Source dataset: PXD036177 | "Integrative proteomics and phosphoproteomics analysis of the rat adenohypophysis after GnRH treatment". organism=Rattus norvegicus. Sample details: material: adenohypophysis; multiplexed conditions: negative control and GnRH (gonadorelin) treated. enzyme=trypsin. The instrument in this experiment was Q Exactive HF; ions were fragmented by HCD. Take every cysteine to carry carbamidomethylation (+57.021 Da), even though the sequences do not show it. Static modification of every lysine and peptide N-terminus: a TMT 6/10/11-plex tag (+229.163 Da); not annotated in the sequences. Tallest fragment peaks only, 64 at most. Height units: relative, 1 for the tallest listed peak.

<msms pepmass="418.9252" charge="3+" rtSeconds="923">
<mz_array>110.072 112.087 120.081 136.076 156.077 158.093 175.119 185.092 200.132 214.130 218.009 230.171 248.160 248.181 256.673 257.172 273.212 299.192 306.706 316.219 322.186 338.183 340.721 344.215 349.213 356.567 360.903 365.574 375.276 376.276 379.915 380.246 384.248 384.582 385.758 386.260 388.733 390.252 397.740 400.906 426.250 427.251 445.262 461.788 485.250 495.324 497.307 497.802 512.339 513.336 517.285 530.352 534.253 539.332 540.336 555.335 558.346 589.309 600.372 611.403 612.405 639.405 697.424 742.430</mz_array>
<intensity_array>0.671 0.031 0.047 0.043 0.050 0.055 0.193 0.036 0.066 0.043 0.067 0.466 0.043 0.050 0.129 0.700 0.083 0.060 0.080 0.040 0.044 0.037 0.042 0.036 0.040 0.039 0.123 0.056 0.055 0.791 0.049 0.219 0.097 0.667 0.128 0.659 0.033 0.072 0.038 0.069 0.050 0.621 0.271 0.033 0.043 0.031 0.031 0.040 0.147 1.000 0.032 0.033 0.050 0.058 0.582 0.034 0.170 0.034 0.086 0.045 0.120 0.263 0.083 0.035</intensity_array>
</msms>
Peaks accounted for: 513.336 [y2], 376.276 [y1], 257.172 [y2++], 110.072 [H immonium], 427.251 [b2-H2O], 540.336 [b3-H2O], 230.171 [cleaved tag], 445.262 [b2], 558.346 [b3], 600.372 [y3], 697.424 [y4], 349.213 [y4++], 316.219 [a1], 185.092 [int(PS)], 344.215 [b1], 742.430 [b5], 530.352 [a3], 495.324 [y2-H2O]
Call: NTLPSHK
Probability: 99%
Other contenders: none close
PTMs: only the fixed ones | Formula: C50[13C]8H97N13[15N]2O15 | Calculated monoisotopic mass: 1253.7498 Da | Mass error: +3.2 ppm | Intensity explained: 56% | Backbone bonds with an ion: 6 of 6 | Protein: RNA polymerase I and III subunit D (Polr1d, A0A8I6GK67) | Residues: 63-69 | Protein's organism: Rattus norvegicus | Measured neutral mass: 1253.754 Da